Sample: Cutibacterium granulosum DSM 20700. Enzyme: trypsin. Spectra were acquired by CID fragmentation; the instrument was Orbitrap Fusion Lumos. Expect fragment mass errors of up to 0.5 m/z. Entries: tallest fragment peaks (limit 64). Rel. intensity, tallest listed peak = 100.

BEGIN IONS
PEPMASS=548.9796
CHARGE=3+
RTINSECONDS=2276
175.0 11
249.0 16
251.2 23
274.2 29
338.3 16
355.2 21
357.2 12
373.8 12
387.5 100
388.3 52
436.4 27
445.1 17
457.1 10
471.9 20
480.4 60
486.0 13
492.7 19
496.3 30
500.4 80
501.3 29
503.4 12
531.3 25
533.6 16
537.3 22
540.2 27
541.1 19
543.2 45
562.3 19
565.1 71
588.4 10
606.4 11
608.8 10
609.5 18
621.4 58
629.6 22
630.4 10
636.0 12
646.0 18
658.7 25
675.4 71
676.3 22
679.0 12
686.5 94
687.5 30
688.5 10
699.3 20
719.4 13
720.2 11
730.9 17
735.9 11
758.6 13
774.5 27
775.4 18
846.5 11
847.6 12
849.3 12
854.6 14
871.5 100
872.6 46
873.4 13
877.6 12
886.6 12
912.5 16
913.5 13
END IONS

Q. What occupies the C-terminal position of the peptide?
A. R = arginine.

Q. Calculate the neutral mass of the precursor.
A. In daltons, 1643.917, from (m/z − 1.00728) × 3.

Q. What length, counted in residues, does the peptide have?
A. 15 residues in total.

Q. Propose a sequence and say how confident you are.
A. RYGGQIVNAGEIIVR
How sure: secure, 99%

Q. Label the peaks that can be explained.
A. 387.5 -> y3 or b7++, 871.5 -> y8, 686.5 -> y6, 500.4 -> y4, 675.4 -> b6, 480.4 -> b9++, 872.6 -> y8 isotope, 543.2 -> parent-H2O+++, 687.5 -> y6 isotope, 501.3 -> y4 isotope, 274.2 -> y2, 774.5 -> b7, 676.3 -> b6 isotope, 562.3 -> b5, 775.4 -> b7 isotope, 338.3 -> b6++, 486.0 -> y9++, 175.0 -> y1, 735.9 -> b14++ or y14-H2O++, 606.4 -> y11++

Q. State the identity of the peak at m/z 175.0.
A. The ion observed at m/z 175.0 is y1. It represents the last residue (R), charge 1+.

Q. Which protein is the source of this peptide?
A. Large ribosomal subunit protein bL27 (rpmA, U1GCA8), residues 25 to 39.